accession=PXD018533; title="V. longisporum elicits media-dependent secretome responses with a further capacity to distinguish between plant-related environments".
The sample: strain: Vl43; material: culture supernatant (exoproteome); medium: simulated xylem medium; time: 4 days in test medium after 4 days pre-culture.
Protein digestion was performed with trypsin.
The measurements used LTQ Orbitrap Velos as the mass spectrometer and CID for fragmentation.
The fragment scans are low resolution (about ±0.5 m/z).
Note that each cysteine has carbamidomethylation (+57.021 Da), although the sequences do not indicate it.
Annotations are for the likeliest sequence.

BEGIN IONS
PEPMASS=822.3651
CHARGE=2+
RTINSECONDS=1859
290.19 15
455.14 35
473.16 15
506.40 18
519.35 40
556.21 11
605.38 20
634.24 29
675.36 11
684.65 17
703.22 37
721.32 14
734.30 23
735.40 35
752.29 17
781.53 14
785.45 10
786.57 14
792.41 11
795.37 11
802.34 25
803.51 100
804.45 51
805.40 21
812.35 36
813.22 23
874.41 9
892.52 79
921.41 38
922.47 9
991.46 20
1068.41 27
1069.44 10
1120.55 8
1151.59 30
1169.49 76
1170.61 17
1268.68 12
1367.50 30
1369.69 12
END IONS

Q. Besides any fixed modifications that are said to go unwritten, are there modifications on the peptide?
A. No modifications to list.

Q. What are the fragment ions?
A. y2+ (290.19), y4+ (506.40), y5+ (605.38), y8+ (892.52), y9+ (991.46), y10+ (1151.59), y12+ (1367.50), y12++ (684.65), b6+ (752.29), y8-H2O+ (874.41), y12-H2O++ (675.36), b10-H2O+ (1120.55), y6+ or b6-H2O+ (734.30)

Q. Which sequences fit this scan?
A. YLSECVGTEVTDDR (confident, 99%)

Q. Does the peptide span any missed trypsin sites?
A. Zero.